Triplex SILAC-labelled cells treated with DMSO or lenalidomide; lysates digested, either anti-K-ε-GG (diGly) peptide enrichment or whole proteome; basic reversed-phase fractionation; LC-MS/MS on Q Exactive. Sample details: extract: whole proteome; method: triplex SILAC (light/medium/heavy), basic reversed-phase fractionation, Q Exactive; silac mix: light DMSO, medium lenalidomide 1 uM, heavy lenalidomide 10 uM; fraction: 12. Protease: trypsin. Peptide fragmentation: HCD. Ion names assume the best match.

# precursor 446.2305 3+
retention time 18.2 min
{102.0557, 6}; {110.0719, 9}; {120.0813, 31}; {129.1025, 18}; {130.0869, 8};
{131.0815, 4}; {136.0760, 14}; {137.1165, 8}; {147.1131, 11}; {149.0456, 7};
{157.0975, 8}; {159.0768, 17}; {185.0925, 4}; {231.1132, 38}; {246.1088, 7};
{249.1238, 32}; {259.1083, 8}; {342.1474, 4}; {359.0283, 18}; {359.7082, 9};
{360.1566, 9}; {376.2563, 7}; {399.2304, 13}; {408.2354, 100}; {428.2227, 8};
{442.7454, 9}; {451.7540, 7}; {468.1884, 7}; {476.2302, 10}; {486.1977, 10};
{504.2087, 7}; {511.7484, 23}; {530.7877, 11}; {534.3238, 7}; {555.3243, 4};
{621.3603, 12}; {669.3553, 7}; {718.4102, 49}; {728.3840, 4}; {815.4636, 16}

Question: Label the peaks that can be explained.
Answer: 147.1131 (y1 +K), 376.2563 (y3 +TK), 534.3238 (y5 +SA), 621.3603 (y6 +S), 718.4102 (y7 +P), 359.7082 (y7(2+)), 815.4636 (y8 +P), 408.2354 (y8(2+)), 451.7540 (y9(2+) +S), 530.7877 (y11(2+) +TG), 129.1025 (y1-H2O), 130.0869 (y1-NH3), 399.2304 (y8-H2O(2+)), 442.7454 (y9-H2O(2+)), 259.1083 (b2-H2O), 360.1566 (b3-H2O), 504.2087 (b5-H2O), 102.0557 (a1), 249.1238 (a2), 131.0815 (int TG-CO), 157.0975 (int SP-CO), 159.0768 (int TG), 185.0925 (int SP), 246.1088 (int TGS), 120.0813 (immonium F)

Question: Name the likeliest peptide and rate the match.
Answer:
  EFTGSPPSSATKK (high)